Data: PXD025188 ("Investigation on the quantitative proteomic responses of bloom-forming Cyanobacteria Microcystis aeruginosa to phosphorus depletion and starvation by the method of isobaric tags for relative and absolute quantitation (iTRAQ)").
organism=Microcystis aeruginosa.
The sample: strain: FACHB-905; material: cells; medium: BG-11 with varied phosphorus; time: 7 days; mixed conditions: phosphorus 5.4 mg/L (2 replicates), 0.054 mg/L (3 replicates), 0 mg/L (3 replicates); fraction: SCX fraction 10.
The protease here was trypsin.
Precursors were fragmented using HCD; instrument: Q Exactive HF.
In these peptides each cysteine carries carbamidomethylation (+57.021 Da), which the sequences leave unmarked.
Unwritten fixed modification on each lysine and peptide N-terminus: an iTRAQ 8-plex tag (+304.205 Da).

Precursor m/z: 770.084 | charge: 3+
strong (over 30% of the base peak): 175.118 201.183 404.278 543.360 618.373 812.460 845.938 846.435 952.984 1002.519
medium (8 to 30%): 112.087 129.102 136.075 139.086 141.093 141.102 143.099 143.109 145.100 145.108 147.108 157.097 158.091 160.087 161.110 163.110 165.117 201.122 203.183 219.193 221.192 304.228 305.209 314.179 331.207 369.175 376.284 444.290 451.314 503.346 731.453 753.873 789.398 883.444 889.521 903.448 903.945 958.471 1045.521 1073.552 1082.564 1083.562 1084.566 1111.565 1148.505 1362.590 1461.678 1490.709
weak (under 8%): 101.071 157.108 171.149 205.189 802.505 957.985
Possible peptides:
- VVDIASYQCRPGDVIGVR, 99%
Modified residues: only the fixed ones
Explained intensity: 64%
Backbone bonds with an ion: 11 of 17
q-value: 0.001
Measured neutral mass: 2307.230 Da
Fragment assignments:
| m/z | ion |
|---|---|
| 543.360 | y5 |
| 175.118 | y1 |
| 404.278 | b1 |
| 846.435 | y15^2+ M+1 |
| 845.938 | y15^2+ |
| 812.460 | y8 |
| 618.373 | b3 |
| 952.984 | y17^2+ |
| 305.209 | whole tag |
| 903.945 | y16^2+ M+1 |
| 136.075 | imm(Y) |
| 158.091 | y1-17 |
| 314.179 | y3-17 |
| 376.284 | a1 |
| 903.448 | y16^2+ |
| 503.346 | b2 |
| 883.444 | b13^2+ |
| 789.398 | y14^2+ |
| 129.102 | int(GV-28) |
| 331.207 | y3 |
| 112.087 | imm(R-17) |
| 1111.565 | y10-17 |
| 444.290 | y4 |
| 369.175 | int(PGDV) |
| 753.873 | y13^2+ |
| 731.453 | b4 |
| 157.097 | int(GV) |
| 889.521 | b6 |
| 101.071 | imm(Q) |
| 802.505 | b5 |
| 157.108 | y1-18 |